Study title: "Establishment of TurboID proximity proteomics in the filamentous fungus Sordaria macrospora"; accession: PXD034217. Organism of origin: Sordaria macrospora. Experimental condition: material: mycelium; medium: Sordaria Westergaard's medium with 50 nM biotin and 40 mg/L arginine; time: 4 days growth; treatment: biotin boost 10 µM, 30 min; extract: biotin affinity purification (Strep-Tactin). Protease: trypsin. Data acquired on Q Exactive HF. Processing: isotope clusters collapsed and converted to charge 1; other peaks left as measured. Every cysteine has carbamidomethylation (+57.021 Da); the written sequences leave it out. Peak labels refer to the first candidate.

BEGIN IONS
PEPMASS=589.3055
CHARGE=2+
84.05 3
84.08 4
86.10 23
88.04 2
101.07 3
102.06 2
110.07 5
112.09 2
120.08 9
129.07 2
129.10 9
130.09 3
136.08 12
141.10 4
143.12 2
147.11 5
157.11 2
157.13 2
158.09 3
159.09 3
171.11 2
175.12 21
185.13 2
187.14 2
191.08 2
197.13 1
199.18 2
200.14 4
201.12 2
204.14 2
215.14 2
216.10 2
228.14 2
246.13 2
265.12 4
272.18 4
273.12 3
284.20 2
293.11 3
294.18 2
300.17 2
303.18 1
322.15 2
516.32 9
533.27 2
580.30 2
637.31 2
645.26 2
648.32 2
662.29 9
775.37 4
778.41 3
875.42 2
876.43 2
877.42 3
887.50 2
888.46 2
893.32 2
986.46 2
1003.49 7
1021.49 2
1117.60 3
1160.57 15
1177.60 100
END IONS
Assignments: 1177.60 precursor, 86.10 imm(L/I), 175.12 y1, 120.08 imm(F), 662.29 b5, 516.32 y4, 1003.49 b8, 775.37 b6, 273.12 y2-17, 158.09 y1-17, 84.05 imm(E-18), 778.41 y6, 986.46 b8-17, 112.09 imm(R-17), 157.11 y1-18, 88.04 imm(D), 1021.49 y8, 888.46 b7, 645.26 b5-17, 102.06 imm(E), 580.30 precursor-18^2+
Ranking:
1. RNEFDLIDR [very high, 99%]
Modifications: none; Backbone bonds with an ion: 6 of 8; Source protein: arginyltransferase (SMACR_12593, A0A8S8ZGI7); Species: Sordaria macrospora; Measured neutral mass: 1176.596 Da; Order not shown by the fragments: N2-E3, F4-D5